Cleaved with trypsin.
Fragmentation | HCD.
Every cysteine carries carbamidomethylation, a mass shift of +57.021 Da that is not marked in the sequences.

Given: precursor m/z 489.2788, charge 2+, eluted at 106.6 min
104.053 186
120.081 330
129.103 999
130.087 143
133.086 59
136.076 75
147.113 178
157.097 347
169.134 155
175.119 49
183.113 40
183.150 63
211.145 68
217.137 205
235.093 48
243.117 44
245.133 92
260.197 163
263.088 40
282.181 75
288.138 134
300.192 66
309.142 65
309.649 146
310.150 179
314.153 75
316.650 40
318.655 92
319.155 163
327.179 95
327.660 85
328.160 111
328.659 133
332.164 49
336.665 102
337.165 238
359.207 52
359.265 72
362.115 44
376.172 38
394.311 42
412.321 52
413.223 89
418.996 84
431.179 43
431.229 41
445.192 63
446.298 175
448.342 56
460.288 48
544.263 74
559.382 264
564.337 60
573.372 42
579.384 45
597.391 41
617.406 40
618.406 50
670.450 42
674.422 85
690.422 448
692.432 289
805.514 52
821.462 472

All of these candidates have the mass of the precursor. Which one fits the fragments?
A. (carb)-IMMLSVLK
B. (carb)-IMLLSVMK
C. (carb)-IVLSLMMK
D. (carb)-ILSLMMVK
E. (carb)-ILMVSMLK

Best fit: A

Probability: 99%
Fragment annotation: Imm-M at 104.053 | a1 at 129.103 | y1-NH3 at 130.087 | y1 at 147.113 | b1 at 157.097 | internal ML-CO at 217.137 | internal MM-CO at 235.093 | internal ML at 245.133 | y2 at 260.197 | internal MM at 263.088 | internal LSV-H2O at 282.181 | b2 at 288.138 | internal LSV at 300.192 | internal MLS-H2O at 314.153 | internal MLS at 332.164 | y3 at 359.265 | internal MML at 376.172 | internal MLSV at 431.229 | y4 at 446.298 | y5 at 559.382 | y6 at 690.422 | y7 at 821.462